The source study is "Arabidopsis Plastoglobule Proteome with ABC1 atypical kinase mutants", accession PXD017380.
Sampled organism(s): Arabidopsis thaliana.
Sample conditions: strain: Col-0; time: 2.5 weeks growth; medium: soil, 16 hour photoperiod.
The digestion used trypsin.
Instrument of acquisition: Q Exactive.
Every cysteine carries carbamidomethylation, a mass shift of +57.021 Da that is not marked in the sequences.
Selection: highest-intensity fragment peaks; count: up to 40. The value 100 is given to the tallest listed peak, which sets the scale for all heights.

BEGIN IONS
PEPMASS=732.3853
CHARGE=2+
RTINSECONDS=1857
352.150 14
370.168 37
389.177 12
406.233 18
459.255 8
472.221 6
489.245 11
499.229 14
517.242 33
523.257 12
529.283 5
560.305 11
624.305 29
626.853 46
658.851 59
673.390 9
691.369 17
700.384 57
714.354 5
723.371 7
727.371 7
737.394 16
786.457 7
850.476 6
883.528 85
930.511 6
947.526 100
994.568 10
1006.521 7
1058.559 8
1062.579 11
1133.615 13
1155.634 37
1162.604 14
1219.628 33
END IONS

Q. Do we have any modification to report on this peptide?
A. Yes, report oxidation on M12.

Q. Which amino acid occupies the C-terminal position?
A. Lysine, K.

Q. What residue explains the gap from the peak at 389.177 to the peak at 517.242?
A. A residue mass of 128.059, that of glutamine (Q), matches the observed gap of 128.065.

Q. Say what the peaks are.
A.
523.26: y4
624.31: y5
737.39: y6
850.48: y7
947.53: y8
1162.60: y10
1219.63: y11
658.85: y12²⁺
389.18: b4
517.24: b5
727.37: b7
459.26: y4-CH4SO
560.31: y5-CH4SO
673.39: y6-CH4SO
883.53: y8-CH4SO
930.51: y8-NH3
1058.56: y9-NH3
529.28: y9-H2O²⁺
1155.63: y11-CH4SO
626.85: y12-CH4SO²⁺
499.23: b5-H2O
489.25: a5
700.38: precursor-CH4SO²⁺
723.37: precursor-H2O²⁺

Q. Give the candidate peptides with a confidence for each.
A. FPGSQPLLTTQM[Oxidation]K
How sure: very strong

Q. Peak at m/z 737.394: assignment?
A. The ion at m/z 737.394 is y6, corresponding to the last 6 residues (LTTQMK), charge 1+.